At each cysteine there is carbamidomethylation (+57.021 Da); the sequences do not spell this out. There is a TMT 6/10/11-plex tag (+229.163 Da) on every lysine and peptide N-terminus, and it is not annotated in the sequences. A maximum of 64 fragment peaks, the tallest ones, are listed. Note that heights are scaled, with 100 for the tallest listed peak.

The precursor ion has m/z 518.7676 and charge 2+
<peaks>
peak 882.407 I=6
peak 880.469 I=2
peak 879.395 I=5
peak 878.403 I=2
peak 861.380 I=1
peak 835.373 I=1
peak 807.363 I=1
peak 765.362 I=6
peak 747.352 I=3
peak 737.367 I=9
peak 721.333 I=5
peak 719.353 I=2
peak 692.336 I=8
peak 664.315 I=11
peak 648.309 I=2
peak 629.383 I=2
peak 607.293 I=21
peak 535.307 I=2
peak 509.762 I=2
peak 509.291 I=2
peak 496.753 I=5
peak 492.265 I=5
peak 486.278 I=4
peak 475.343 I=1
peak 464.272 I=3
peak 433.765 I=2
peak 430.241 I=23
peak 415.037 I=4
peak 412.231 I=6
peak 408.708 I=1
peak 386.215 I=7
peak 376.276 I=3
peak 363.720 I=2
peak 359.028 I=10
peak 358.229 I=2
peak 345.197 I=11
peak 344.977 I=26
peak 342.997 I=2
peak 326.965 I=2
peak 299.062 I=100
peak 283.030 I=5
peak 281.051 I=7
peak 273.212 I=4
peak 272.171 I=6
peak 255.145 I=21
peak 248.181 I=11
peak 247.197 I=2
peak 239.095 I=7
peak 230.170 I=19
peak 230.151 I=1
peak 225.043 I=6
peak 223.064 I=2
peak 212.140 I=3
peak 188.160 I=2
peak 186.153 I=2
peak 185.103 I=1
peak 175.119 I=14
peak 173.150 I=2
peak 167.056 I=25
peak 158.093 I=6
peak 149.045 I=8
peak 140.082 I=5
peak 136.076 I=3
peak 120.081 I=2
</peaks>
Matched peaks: [(175.119, "y1 +R"), (272.171, "y2 +P"), (430.241, "y4 +GT"), (692.336, "y6 +FD"), (345.197, "b1 +D"), (492.265, "b2 +F"), (607.293, "b3 +D"), (664.315, "b4 +G"), (765.362, "b5 +T"), (158.093, "y1-NH3"), (255.145, "y2-NH3"), (412.231, "y4-H2O"), (747.352, "b5-H2O"), (464.272, "a2"), (737.367, "a5"), (509.762, "prec-H2O^2"), (120.081, "imm. F"), (230.170, "cleaved tag")]
Peptide call: DFDGTPR, 0.99
Molecular formula: C42[13C]4H70N11[15N]O15 | Error: +1.8 ppm | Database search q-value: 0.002 | Taxon: Homo sapiens | Precursor neutral mass: 1035.521 Da | Termini: one end was not made by the enzyme | Residues whose order the peaks leave open: none

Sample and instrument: The sample material stems from Homo sapiens. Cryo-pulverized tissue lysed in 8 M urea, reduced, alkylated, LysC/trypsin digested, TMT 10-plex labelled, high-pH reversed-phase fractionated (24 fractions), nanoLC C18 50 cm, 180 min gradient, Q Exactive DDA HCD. The sample: material: lung tissue; clinical group: never-smoker lung adenocarcinoma without EGFR or ALK alteration; extract: tryptic peptides, high-pH reversed-phase fraction, global proteome; fraction: 17. Digest: trypsin. Run on Q Exactive, fragmented with HCD.